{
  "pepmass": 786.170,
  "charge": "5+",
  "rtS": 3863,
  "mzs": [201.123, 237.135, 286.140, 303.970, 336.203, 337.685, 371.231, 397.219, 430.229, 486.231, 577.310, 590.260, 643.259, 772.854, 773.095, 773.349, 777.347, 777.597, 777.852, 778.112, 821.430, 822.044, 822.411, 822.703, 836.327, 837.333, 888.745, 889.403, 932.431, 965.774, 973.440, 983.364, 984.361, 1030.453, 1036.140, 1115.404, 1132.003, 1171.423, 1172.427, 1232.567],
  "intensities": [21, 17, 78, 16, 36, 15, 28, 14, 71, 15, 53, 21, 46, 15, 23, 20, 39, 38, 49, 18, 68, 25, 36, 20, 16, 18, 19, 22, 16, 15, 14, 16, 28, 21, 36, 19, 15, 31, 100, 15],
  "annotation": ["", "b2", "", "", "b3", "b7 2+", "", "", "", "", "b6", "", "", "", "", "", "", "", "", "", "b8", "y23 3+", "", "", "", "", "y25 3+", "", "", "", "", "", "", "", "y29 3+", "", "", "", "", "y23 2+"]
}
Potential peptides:
- VHVPSGPFPDTESLTTSETGNSDISRHESLGSPM[Oxidation]GER - 0.60
Observed mass: 3925.814 Da
Likely co-fragmented peptide: GLDIGMM[Oxidation]DMC[Carbamidomethyl]PGEK, 2+, precursor 785.33. Ions: b3 286.140, y4 430.229, y5 590.260, y7 836.327, y8 983.364, y10 1171.423

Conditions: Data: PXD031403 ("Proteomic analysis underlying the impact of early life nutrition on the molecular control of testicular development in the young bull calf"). Sampled organism(s): Bos taurus. Recorded for this sample: material: testes parenchyma. For digestion, trypsin was used. MS/MS on Q Exactive, fragmentation by HCD.